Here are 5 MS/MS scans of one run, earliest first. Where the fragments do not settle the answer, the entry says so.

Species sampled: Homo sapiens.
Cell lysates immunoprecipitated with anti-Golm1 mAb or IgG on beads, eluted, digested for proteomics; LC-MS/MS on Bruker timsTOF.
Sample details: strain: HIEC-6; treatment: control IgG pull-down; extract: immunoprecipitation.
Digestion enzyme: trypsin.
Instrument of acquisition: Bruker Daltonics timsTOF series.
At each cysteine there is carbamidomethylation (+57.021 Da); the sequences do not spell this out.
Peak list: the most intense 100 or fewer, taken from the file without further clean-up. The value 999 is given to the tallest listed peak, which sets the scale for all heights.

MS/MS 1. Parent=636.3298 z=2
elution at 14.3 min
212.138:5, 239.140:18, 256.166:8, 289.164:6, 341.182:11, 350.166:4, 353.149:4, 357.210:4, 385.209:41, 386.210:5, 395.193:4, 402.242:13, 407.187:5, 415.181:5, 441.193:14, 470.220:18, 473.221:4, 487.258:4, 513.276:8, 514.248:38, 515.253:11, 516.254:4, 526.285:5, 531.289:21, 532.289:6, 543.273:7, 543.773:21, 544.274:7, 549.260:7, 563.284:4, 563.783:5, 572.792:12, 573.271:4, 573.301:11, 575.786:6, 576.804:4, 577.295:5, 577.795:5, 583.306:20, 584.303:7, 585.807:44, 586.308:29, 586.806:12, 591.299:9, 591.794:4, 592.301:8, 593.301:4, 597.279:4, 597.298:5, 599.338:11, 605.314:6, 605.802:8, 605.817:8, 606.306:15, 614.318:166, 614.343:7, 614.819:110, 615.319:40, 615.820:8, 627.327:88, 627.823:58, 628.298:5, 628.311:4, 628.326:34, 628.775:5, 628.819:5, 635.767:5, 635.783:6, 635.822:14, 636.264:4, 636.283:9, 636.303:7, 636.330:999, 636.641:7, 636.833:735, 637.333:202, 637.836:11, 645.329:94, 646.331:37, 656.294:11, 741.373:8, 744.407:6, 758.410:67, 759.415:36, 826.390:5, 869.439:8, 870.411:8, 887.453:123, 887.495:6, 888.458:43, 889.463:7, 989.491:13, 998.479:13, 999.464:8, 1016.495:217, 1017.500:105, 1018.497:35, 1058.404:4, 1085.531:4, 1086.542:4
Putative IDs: {"[Delta:H(2)C(2)]-TKEEINELNR": "85%", "none of these": "15%"}
Theoretical neutral mass: 1270.6517 Da
Intensity explained: 77%
Cleavages seen: 8 of 9
Precursor neutral mass: 1270.645 Da
Stretches of unproven order: N9-R10
Interpreted peaks:
239.14,b2-NH3
256.17,b2
289.16,y2
357.21,a3
385.21,b3
386.21,b3 iso1
402.24,y3
513.28,y4-H2O
514.25,b4
515.25,b4 iso1
516.25,b4 iso2
531.29,y4
532.29,y4 iso1
563.78,y9-H2O^2
572.79,y9^2
599.34,a5
627.33,b5
628.31,y5-NH3
636.33,parent^2
636.83,parent^2 iso1
637.33,parent^2 iso2
637.84,parent^2 iso3
645.33,y5
646.33,y5 iso1
741.37,b6
758.41,y6
759.42,y6 iso1
869.44,y7-H2O
870.41,b7
887.45,y7
888.46,y7 iso1
889.46,y7 iso2
998.48,y8-H2O
999.46,y8-NH3
1016.50,y8
1017.50,y8 iso1
1018.50,y8 iso2

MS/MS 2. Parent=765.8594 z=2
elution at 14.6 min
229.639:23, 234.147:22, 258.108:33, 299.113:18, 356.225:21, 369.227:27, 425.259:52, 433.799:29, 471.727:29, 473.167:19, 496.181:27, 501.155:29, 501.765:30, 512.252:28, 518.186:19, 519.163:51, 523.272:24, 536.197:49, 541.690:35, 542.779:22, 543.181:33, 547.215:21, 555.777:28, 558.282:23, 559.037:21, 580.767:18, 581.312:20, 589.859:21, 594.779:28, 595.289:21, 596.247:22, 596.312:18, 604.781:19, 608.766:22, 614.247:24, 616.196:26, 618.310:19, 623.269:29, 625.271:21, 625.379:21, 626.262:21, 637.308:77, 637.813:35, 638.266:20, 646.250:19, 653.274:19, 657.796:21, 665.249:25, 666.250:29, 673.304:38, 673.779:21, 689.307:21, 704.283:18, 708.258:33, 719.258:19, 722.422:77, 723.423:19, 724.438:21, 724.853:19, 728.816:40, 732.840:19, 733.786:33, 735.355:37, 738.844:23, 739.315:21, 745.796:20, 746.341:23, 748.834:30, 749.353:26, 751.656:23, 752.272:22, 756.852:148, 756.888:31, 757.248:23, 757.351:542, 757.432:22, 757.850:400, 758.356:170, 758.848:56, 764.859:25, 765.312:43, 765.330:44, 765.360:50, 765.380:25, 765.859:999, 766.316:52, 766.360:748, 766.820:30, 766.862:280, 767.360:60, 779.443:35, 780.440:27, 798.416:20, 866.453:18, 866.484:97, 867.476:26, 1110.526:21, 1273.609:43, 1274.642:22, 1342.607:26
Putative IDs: {"QEYDESGPSIVHR[Methyl]": "85%", "none of these": "15%"}
Formula: C65H99N19O24
Theoretical neutral mass: 1529.7110 Da
Intensity explained: 68%
Cleavages seen: 9 of 12
Precursor neutral mass: 1529.704 Da
Stretches of unproven order: Q1-E2, S9-I10, V11-H12
Interpreted peaks:
258.11,b2
425.26,y3
518.19,b4-H2O
519.16,b4-NH3
536.20,b4
555.78,y10^2
625.38,y5
637.31,y11^2
637.81,y11^2 iso1
665.25,b5
722.42,y6
723.42,y6 iso1
752.27,b6
756.85,parent-H2O^2
757.35,parent-NH3^2
757.85,parent-NH3^2 iso1
758.36,parent-NH3^2 iso2
765.86,parent^2
766.36,parent^2 iso1
766.86,parent^2 iso2
767.36,parent^2 iso3
779.44,y7
780.44,y7 iso1
866.48,y8
1273.61,y11
1342.61,b12

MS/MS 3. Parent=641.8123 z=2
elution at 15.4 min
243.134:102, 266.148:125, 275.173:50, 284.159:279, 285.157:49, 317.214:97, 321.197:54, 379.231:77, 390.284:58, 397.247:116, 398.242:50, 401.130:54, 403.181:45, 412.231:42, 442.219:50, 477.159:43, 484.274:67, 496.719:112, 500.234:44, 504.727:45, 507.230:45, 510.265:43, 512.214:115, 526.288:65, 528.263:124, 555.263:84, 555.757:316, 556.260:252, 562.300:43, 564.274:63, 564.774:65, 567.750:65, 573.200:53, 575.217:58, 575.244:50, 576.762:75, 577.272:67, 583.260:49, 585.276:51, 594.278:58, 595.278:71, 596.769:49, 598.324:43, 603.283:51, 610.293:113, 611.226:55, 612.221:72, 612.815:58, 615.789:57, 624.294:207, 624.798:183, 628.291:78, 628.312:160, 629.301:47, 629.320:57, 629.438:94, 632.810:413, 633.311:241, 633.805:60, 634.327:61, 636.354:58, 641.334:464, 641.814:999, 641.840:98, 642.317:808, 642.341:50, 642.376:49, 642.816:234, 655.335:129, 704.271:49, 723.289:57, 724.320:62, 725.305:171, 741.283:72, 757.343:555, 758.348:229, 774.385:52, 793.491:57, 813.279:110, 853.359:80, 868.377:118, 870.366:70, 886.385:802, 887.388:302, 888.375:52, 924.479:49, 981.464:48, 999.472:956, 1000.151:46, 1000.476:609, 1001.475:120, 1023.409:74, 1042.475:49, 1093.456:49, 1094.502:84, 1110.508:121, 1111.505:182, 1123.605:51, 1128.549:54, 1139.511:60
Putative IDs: {"[Acetyl]-LQLEETDHQK": "85%", "none of these": "15%"}
Formula: C54H87N15O21
Theoretical neutral mass: 1281.6201 Da
Intensity explained: 64%
Cleavages seen: 7 of 9
From protein: Plectin (PLEC, Q15149)
Position in protein: 2330-2339
Precursor neutral mass: 1281.610 Da
Stretches of unproven order: T6-D7, Q9-K10
Interpreted peaks:
243.13,internal LE
266.15,b2-H2O
275.17,y2
284.16,b2
379.23,b3-H2O
397.25,b3
412.23,y3
500.23,y8^2
504.73,b8^2
526.29,b4
555.26,y9-H2O^2
555.76,y9-NH3^2
556.26,y9-NH3^2 iso1
564.27,y9^2
564.77,y9^2 iso1
610.29,y5-H2O
628.31,y5
629.32,y5 iso1
632.81,parent-H2O^2
633.31,parent-H2O^2 iso1
641.81,parent^2
642.32,parent^2 iso1
642.82,parent^2 iso2
655.34,b5
757.34,y6
758.35,y6 iso1
868.38,y7-H2O
886.39,y7
887.39,y7 iso1
981.46,y8-H2O
999.47,y8
1000.48,y8 iso1
1001.48,y8 iso2
1110.51,y9-NH3

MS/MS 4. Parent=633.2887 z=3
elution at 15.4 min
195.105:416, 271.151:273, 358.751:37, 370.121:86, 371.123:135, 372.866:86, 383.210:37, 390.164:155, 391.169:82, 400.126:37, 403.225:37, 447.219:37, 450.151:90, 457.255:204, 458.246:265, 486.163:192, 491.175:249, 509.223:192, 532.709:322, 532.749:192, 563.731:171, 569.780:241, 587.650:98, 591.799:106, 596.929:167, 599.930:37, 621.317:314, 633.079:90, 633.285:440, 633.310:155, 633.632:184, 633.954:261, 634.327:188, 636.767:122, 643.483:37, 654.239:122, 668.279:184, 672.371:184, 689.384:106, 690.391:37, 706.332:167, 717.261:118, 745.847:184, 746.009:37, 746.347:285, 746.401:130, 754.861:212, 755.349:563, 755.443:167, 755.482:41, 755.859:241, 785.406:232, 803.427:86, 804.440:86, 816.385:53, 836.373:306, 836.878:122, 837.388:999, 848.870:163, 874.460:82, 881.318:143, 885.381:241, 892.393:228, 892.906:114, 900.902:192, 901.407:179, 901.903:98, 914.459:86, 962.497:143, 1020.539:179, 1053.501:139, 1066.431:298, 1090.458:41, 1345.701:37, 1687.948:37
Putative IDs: {"PEYPDDYSQGGTRLDGK": "99%"}
Formula: C81H120N22O31
Theoretical neutral mass: 1896.8490 Da
Intensity explained: 30%
Cleavages seen: 8 of 16
Precursor neutral mass: 1896.844 Da
Stretches of unproven order: Y7-Q9, T12-K17
Interpreted peaks:
390.16,b3
391.17,b3 iso1
491.18,internal YPDD
633.29,parent^3
672.37,y6-NH3
689.38,y6
690.39,y6 iso1
706.33,y13^2
717.26,b6
745.85,y14-H2O^2
746.35,y14-NH3^2
746.40,y7
754.86,y14^2
785.41,y8-H2O
803.43,y8
836.37,y15^2
836.88,y15^2 iso1
892.39,y16-NH3^2
900.90,y16^2
901.41,y16^2 iso1
901.90,y16^2 iso2
914.46,y9-NH3

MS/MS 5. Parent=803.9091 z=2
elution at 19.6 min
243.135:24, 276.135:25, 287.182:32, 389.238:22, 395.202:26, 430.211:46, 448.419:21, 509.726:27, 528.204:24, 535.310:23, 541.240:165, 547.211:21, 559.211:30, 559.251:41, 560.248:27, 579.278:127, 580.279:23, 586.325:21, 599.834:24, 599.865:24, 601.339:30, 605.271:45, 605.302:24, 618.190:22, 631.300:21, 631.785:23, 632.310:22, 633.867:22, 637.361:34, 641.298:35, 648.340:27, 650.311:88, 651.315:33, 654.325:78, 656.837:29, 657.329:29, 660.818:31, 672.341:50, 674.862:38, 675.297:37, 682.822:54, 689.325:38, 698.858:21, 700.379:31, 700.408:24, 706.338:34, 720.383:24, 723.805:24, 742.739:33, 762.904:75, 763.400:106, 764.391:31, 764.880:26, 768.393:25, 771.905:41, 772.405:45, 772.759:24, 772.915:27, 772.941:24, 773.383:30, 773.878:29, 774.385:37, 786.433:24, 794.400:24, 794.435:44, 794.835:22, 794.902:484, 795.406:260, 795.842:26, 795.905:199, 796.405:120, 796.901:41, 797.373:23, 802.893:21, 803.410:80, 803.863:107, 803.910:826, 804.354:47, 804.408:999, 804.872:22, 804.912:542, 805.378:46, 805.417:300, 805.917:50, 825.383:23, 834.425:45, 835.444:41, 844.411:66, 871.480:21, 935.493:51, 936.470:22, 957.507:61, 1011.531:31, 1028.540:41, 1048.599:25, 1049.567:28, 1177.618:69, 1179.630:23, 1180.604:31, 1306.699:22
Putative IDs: {"[Acetyl]-MQKEITALAPSTM[Oxidation]K": "80%", "none of these": "20%"}
Precursor neutral mass: 1605.804 Da
Interpreted peaks:
243.14,internal EI
276.14,y2-H2O
395.20,y3
430.21,b3
541.24,b4-H2O
559.25,b4
579.28,y5
580.28,y5 iso1
632.31,y6-H2O
648.34,b12-H2O^2
650.31,y6
651.32,y6 iso1
654.33,b5-H2O
657.33,b12^2
672.34,b5
763.40,y7
771.91,parent-CH4SO^2
772.41,parent-CH4SO^2 iso1
773.38,b6
794.90,parent-H2O^2
795.41,parent-H2O^2 iso1
795.91,parent-H2O^2 iso2
796.41,parent-H2O^2 iso3
803.91,parent^2
804.41,parent^2 iso1
804.91,parent^2 iso2
805.42,parent^2 iso3
834.43,y8
844.41,b7
871.48,y9-CH4SO
935.49,y9
957.51,b8
1011.53,b9-NH3
1028.54,b9
1177.62,y11